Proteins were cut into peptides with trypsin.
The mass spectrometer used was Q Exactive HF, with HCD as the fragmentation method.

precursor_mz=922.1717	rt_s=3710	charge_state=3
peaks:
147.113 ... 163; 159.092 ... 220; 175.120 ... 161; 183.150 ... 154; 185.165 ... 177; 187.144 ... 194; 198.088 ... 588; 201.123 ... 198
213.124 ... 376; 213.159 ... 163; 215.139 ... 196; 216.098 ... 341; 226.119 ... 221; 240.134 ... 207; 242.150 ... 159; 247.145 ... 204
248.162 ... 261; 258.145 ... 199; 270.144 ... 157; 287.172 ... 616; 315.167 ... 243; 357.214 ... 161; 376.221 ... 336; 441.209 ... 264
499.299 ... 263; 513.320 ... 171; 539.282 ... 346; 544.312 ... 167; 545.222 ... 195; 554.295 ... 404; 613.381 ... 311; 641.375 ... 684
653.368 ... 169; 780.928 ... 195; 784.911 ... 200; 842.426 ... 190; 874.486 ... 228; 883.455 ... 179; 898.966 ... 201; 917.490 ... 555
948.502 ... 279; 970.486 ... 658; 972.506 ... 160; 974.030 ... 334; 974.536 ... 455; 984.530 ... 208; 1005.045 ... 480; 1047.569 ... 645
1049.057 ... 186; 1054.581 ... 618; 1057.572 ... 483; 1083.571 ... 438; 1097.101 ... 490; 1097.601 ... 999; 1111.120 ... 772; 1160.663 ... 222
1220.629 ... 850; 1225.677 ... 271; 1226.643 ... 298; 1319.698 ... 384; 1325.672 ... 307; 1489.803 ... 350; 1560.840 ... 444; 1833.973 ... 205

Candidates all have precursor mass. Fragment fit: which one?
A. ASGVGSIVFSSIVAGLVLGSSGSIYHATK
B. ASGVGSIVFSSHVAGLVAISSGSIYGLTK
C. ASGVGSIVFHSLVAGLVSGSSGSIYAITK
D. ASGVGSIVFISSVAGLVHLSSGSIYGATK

Choice D (ASGVGSIVFISSVAGLVHLSSGSIYGATK).

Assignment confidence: secure
Matched peaks:
  147.11 y1 +K
  248.16 y2 +T
  376.22 y4 +GA
  539.28 y5 +Y
  270.14 y5^2
  883.46 y9
  970.49 y10 +S
  1083.57 y11 +L
  1220.63 y12 +H
  1319.70 y13 +V
  1489.80 y15 +GL
  1560.84 y16 +A
  780.93 y16^2
  1833.97 y19 +SSV
  917.49 y19^2
  974.03 y20^2 +I
  1047.57 y21^2 +F
  1097.10 y22^2 +V
  1225.68 y25^2 +GSI
  216.10 b3 +ASG
  315.17 b4 +V
  198.09 b3-H2O
  441.21 b6-H2O
  554.30 b7-H2O
  653.37 b8-H2O
  287.17 a4
  185.17 internal IV-CO
  201.12 internal SI
  213.16 internal IV
  240.13 internal GSI-H2O
  242.15 internal AGL
  247.15 internal VF
  258.15 internal GSI
  357.21 internal VGSI
  974.54 y20^2 13C
  1097.60 y22^2 13C